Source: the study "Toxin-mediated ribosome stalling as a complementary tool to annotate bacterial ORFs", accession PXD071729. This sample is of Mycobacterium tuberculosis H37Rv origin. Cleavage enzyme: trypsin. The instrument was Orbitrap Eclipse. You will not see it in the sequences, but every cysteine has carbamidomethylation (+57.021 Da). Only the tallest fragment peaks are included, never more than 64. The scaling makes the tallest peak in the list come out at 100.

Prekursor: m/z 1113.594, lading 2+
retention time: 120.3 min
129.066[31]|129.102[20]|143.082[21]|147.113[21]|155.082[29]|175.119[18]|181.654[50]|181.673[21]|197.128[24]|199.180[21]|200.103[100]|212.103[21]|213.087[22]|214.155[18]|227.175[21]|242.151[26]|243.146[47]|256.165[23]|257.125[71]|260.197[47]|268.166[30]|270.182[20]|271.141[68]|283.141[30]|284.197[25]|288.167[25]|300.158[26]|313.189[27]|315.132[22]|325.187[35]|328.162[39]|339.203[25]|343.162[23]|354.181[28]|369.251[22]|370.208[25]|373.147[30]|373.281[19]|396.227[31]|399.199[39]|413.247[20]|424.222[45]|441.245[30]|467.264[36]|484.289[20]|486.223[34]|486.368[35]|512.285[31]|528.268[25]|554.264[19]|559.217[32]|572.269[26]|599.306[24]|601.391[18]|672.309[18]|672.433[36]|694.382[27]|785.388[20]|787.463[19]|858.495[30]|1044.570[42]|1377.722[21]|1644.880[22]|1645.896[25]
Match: AAGAQLVGTADQVWADADLLLK [very high]
Elemental formula: C99H160N26O32
Calculated mass: 2225.1692 Da
Share of listed intensity explained: 46%
Explained peaks: 129.102 = y1-H2O, 143.082 = b2, 147.113 = y1, 200.103 = b3, 243.146 = a4, 257.125 = int. GAQ, 260.197 = y2, 270.182 = int. LVG, 271.141 = b4, 300.158 = int. ADL, 313.189 = int. AQL, 315.132 = int. ADQ, 328.162 = int. AGAQ, 343.162 = int. DQV, 370.208 = int. GAQL, 373.281 = y3, 399.199 = b5, 484.289 = a6, 486.368 = y4, 512.285 = b6, 601.391 = y5, 672.433 = y6, 787.463 = y7, 858.495 = y8, 1044.570 = y9